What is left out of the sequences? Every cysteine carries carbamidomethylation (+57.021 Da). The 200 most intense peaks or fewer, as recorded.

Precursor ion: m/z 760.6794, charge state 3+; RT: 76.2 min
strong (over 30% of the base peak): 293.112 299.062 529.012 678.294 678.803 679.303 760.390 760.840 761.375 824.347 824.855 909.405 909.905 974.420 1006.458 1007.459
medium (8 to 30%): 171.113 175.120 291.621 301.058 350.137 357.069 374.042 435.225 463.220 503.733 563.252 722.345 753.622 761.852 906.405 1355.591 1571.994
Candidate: AVYEGIYEPDHPQADESGFR
Estimated probability: 90%
Modifications: none
Formula: C101H142N26O35
Calculated monoisotopic mass: 2279.0131 Da
Mass error: +1.4 ppm
Explained intensity: 50%
Bond coverage: 7 of 19
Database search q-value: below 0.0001
Fragment matches:
y12++ 678.294
y9+ 1006.458
y14++ 824.347
y8+ 909.405
y14++ isotope 824.855
y9+ isotope 1007.459
internal YE 293.112
internal YEG 350.137
b4+ 463.220
y9++ 503.733
y12+ 1355.591
a4+ 435.225
b2+ 171.113
y10-H2O++ 563.252
y1+ 175.120

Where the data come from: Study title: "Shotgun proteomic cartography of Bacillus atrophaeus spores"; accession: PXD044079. The biological source of the sample is Bacillus atrophaeus ATCC 9372. Sample details: strain: ATCC 9372; material: spores; extract: SDS-PAGE single band, trypsin digest. The proteins underwent trypsin digestion. Acquired on Q Exactive HF.